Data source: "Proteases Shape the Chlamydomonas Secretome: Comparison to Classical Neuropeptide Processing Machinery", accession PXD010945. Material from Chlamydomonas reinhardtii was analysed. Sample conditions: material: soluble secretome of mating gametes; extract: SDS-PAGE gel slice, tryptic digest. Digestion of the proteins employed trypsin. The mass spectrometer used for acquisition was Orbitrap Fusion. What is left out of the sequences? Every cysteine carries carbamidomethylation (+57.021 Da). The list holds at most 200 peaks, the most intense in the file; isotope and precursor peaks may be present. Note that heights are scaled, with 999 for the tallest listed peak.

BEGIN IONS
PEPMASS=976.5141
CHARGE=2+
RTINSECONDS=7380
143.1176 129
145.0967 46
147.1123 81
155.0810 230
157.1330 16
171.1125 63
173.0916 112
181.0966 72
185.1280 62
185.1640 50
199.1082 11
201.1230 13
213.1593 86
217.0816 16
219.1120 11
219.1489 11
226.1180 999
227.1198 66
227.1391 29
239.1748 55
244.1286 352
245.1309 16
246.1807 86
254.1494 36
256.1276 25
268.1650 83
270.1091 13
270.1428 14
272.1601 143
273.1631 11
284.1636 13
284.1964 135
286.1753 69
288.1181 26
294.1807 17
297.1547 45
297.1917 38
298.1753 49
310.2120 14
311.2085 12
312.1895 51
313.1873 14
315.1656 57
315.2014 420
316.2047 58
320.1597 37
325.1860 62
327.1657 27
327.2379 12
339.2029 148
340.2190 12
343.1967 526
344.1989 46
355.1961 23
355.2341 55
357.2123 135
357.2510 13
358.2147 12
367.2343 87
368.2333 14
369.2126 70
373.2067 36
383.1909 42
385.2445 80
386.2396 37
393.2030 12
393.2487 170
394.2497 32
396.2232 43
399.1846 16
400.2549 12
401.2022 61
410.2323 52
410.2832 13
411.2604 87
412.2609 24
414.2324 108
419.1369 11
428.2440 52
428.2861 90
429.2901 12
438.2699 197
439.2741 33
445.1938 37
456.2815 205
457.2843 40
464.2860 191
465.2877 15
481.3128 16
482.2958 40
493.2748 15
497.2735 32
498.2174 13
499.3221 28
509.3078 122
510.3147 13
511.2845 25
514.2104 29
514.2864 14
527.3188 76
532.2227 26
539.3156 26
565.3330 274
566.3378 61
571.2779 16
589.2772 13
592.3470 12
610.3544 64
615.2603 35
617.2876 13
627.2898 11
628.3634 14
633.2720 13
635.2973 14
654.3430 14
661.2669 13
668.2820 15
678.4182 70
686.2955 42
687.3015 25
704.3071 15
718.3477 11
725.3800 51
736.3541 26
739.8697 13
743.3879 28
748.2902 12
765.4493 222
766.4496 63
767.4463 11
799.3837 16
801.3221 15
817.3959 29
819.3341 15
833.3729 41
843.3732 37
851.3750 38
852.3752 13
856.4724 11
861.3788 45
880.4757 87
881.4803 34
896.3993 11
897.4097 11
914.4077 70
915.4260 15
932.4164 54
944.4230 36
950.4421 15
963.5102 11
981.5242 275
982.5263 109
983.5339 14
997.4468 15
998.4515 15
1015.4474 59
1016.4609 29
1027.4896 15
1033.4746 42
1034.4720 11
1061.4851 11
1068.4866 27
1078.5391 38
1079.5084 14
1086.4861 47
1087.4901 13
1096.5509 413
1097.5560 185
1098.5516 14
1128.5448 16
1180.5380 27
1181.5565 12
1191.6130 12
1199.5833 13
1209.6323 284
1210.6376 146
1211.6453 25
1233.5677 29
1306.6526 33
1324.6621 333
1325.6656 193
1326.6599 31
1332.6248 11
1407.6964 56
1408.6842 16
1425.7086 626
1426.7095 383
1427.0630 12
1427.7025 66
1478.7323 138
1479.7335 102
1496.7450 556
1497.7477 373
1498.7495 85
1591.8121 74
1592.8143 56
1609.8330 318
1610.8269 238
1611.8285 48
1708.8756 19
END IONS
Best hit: ATAVLATDIDTDSLTAFVK (0.99)
Elemental formula: C86H142N20O31; Calculated mass: 1951.0150 Da; Precursor error: -0.7 ppm; Explained intensity: 80%; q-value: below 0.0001; From protein: Protein disulfide-isomerase (PDI, O48949); Protein positions: 239-257; Neutral mass: 1951.014 Da; Stretches of unproven order: A1-T2
Fragment matches: b3-H2O at 226.1180 | y13 at 1425.7086 | y14 at 1496.7450 | b4 at 343.1967 | a4 at 315.2014 | y10 at 1096.5509 | y13 iso1 at 1426.7095 | y14 iso1 at 1497.7477 | b3 at 244.1286 | y12 at 1324.6621 | y15 at 1609.8330 | y11 at 1209.6323 | y9 at 981.5242 | y5 at 565.3330 | y15 iso1 at 1610.8269 | b2-H2O at 155.0810 | y7 at 765.4493 | b5 at 456.2815 | b5-H2O at 438.2699 | y12 iso1 at 1325.6656 | y4 at 464.2860 | y10 iso1 at 1097.5560 | y3 at 393.2487 | y11 iso1 at 1210.6376 | internal TAV at 272.1601 | y14-H2O at 1478.7323 | internal AVL at 284.1964 | internal AV-CO at 143.1176 | b6-H2O at 509.3078 | b2 at 173.0916 | y9 iso1 at 982.5263 | y14-H2O iso1 at 1479.7335 | a5 at 428.2861 | y8 at 880.4757 | y2 at 246.1807 | internal VL at 213.1593 | y14 iso2 at 1498.7495 | internal LAT-H2O at 268.1650 | y1 at 147.1123 | internal TAVL at 385.2445 | b6 at 527.3188 | y15-H2O at 1591.8121 | y6 at 678.4182 | internal LAT at 286.1753 | y13 iso2 at 1427.7025 | b3-H2O iso1 at 227.1198 | b7-H2O at 610.3544 | y7 iso1 at 766.4496 | internal AV at 171.1125 | internal LA at 185.1280 | b4-H2O at 325.1860 | y5 iso1 at 566.3378 | internal LATD at 401.2022 | a4 iso1 at 316.2047 | y15-H2O iso1 at 1592.8143 | y13-H2O at 1407.6964 | internal AVLA at 355.2341 | b8-H2O at 725.3800 | internal VL-CO at 185.1640 | y15 iso2 at 1611.8285 | b4 iso1 at 344.1989 | a2 at 145.0967 | b5 iso1 at 457.2843 | y10-H2O at 1078.5391 | internal TDID at 445.1938 | internal TAF at 320.1597 | internal SLTA at 373.2067 | internal TAV-H2O at 254.1494 | y8 iso1 at 881.4803 | y12-H2O at 1306.6526 | b5-H2O iso1 at 439.2741 | y3 iso1 at 394.2497 | y12 iso2 at 1326.6599 | a6 at 499.3221 | b8 at 743.3879 | internal ATD at 288.1181 | y11 iso2 at 1211.6453 | internal LA-CO at 157.1330 | b3 iso1 at 245.1309 | internal TD at 217.0816 | y4 iso1 at 465.2877 | b7 at 628.3634 | y10 iso2 at 1098.5516 | y9 iso2 at 983.5339 | internal ATD-H2O at 270.1091 | b6-H2O iso1 at 510.3147 | y14-H2O(2+) at 739.8697 | internal SL at 201.1230 | y11-H2O at 1191.6130 | a5 iso1 at 429.2901 | internal TAV iso1 at 273.1631 | y7 iso2 at 767.4463 | y9-H2O at 963.5102 | internal AF at 219.1120 | internal DTDS at 419.1369 | b9 at 856.4724